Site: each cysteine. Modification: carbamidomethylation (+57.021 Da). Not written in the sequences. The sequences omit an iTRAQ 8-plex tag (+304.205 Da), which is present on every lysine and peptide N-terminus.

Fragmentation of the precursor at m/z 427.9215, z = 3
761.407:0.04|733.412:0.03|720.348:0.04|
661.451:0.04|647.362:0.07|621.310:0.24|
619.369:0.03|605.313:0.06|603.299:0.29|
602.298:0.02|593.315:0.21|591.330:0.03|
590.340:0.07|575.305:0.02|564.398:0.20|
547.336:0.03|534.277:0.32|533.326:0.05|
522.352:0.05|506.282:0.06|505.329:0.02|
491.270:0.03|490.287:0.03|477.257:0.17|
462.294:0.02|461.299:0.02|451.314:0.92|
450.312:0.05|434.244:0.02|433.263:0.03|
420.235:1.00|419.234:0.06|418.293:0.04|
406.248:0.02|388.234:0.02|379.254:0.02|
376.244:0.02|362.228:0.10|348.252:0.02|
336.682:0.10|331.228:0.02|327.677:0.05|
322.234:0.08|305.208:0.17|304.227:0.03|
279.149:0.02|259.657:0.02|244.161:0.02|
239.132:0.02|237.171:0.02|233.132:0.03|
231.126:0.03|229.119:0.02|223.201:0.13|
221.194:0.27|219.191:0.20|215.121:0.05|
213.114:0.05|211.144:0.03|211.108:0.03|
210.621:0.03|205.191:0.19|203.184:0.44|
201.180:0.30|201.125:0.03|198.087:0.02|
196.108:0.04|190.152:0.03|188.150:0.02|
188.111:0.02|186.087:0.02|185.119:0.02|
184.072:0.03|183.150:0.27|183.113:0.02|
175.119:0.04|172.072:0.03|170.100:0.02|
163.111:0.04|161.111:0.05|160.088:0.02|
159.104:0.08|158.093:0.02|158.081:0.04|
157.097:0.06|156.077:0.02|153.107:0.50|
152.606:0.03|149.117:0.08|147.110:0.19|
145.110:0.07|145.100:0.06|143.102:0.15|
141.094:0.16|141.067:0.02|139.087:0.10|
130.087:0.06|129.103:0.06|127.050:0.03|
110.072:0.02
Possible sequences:
  DGGSPIK (prob. 0.98)
Modifications: only the fixed ones
Molecular formula: C42[13C]14H96N14[15N]2O17
Calculated mass: 1280.7550 Da
Mass error: -9.6 ppm
Cleavages seen: 6 of 6
Observed mass: 1280.743 Da
What each peak is:
b1 420.235
y1 451.314
b3 534.277
b4-H2O 603.299
b4 621.310
a4 593.315
y2 564.398
b2 477.257
whole tag 305.208
a3 506.282
y3 661.451
y3 2+ 331.228

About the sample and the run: Taxon: Sus scrofa domesticus. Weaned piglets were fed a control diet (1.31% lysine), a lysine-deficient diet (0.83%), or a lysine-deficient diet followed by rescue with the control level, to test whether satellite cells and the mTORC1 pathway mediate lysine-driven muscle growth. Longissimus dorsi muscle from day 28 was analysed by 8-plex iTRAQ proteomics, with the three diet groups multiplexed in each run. The sample: run type: fraction series; strain: Duroc x Landrace x Large White crossbred; material: longissimus dorsi skeletal muscle; multiplexed diets: control (1.31% lysine), lysine deficiency (0.83% lysine), lysine rescue, pooled reference; fraction: 8. The sample was digested using trypsin. Instrument = Orbitrap Fusion; fragmentation = HCD.